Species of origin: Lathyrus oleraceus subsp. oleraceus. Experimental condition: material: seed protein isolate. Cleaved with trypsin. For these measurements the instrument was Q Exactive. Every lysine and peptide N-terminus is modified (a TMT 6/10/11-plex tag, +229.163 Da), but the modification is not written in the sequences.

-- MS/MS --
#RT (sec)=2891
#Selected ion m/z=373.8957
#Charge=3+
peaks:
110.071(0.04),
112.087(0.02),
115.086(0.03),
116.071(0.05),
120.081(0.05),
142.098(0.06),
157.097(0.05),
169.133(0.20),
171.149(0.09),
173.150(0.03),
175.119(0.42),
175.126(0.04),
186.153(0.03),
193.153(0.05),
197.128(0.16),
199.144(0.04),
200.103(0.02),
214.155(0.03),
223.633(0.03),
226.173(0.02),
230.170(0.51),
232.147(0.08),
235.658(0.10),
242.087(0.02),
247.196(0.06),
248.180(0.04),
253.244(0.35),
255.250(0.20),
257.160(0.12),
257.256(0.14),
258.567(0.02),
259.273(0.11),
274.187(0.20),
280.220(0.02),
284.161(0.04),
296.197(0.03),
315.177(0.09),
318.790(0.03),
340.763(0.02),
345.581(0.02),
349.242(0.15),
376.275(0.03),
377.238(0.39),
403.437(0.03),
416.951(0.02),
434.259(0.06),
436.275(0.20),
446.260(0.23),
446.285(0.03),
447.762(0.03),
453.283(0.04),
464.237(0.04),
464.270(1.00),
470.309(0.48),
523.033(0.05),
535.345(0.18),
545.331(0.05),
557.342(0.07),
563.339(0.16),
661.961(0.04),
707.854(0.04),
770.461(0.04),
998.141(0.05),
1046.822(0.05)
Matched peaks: y1+ +R = 175.119; y2+ +V = 274.187; y4+ +PV = 470.309; y4++ = 235.658; y5+ +S = 557.342; b1+ +F = 377.238; b2+ +S = 464.270; b3+ +V = 563.339; y2-NH3+ = 257.160; y4-NH3+ = 453.283; b2-H2O+ = 446.260; b3-H2O+ = 545.331; a1+ = 349.242; a2+ = 436.275; a3+ = 535.345; int. PV-CO = 169.133; int. VV-CO = 171.149; int. PV = 197.128; int. VV = 199.144; int. VSP = 284.161; int. PVV = 296.197; immonium R-NH3 = 112.087; immonium F = 120.081; whole tag = 230.170
Ranking:
  FSVSPVVR (confidence 0.99)
Precursor mass error: +0.2 ppm
Intensity explained: 69%
Bonds covered: 6 of 7
Measured neutral mass: 1118.665 Da
Order not fixed by the main ion series: P5-V6